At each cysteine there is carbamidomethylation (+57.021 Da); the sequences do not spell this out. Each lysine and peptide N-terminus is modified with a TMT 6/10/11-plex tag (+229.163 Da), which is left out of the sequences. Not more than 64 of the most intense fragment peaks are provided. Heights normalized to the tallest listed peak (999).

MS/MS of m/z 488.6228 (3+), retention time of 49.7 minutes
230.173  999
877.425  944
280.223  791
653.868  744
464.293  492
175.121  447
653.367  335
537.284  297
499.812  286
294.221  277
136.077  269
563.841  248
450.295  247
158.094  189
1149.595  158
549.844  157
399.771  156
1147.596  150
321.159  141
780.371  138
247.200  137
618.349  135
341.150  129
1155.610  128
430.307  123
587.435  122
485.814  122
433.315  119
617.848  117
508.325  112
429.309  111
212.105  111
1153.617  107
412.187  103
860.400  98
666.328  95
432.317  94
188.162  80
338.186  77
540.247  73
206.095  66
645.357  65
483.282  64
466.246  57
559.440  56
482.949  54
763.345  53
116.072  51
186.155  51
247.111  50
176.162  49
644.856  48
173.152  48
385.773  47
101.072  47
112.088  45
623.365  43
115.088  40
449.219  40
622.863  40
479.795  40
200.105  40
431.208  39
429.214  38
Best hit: KPNEAQYR (99%)
Mods: only the fixed ones; Cleavages seen: 7 of 7; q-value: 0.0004; Protein: Adenylyltransferase (Dhaf_2449, B8FU63); Taxon: Desulfitobacterium hafniense; Precursor neutral mass: 1462.847 Da
Matched peaks: 101.072: imm. Q, 112.088: imm. R-NH3, 136.077: imm. Y, 158.094: y(1)-NH3, 175.121: y(1), 200.105: int(AQ), 212.105: int(PN), 230.173: whole tag, 294.221: b(1)²⁺, 321.159: y(2)-NH3, 338.186: y(2), 341.150: int(PNE), 399.771: b(3)²⁺, 412.187: int(PNEA), 449.219: y(3)-NH3, 464.293: b(4)²⁺, 466.246: y(3), 482.949: p-NH3³⁺, 483.282: p-NH3³⁺ iso1, 499.812: b(5)²⁺, 537.284: y(4), 540.247: int(PNEAQ), 559.440: a(1), 563.841: b(6)²⁺, 587.435: b(1), 666.328: y(5), 763.345: y(6)-NH3, 780.371: y(6), 860.400: y(7)-NH3, 877.425: y(7)

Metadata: The material is from Desulfitobacterium hafniense DCB-2. Conditions of this sample: strain: DCB-2; material: cells; extract: OFF-Gel peptide fraction; fraction: 12. Protein digestion was performed with trypsin. Instrument and fragmentation method: Orbitrap Fusion Lumos, HCD.